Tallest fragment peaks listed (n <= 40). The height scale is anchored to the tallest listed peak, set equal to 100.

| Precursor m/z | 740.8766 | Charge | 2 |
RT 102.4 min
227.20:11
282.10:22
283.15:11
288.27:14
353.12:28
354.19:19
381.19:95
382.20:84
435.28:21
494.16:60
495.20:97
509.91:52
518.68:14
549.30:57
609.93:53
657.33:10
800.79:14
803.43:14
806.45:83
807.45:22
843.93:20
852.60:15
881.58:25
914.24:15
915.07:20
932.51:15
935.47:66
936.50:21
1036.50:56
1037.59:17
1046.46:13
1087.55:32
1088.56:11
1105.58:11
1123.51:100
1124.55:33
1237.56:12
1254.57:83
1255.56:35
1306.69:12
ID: LIMSTEQENFIR
Probability correct: 99%
Modified residues: none
Monoisotopic mass: 1479.7392 Da
Error: -0.3 ppm
Share of listed intensity explained: 52%
Backbone bonds with an ion: 10 of 11
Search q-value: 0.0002
Species: Bdellovibrio bacteriovorus
Measured neutral mass: 1479.739 Da
Order not fixed by the main ion series: none
Labelled peaks: 227.20 b2+; 288.27 y2+; 435.28 y3+; 518.68 y8++; 549.30 y4+; 657.33 b6-H2O+; 803.43 b7+; 806.45 y6+; 807.45 y6+ isotope; 932.51 b8+; 935.47 y7+; 936.50 y7+ isotope; 1036.50 y8+; 1037.59 y8+ isotope; 1046.46 b9+; 1105.58 y9-H2O+; 1123.51 y9+; 1124.55 y9+ isotope; 1237.56 y10-NH3+; 1254.57 y10+; 1255.56 y10+ isotope; 1306.69 b11+

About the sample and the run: Conditions of this sample: organism: Bdellovibrio bacteriovorus; material: cells; extract: sucrose gradient top fraction (soluble cytosolic proteins); method: LTQ Orbitrap Velos, CID, 120 min stepped gradient. Protease used: trypsin. Fragmentation by CID. Low-resolution MS/MS; allow 0.5 m/z on fragment masses.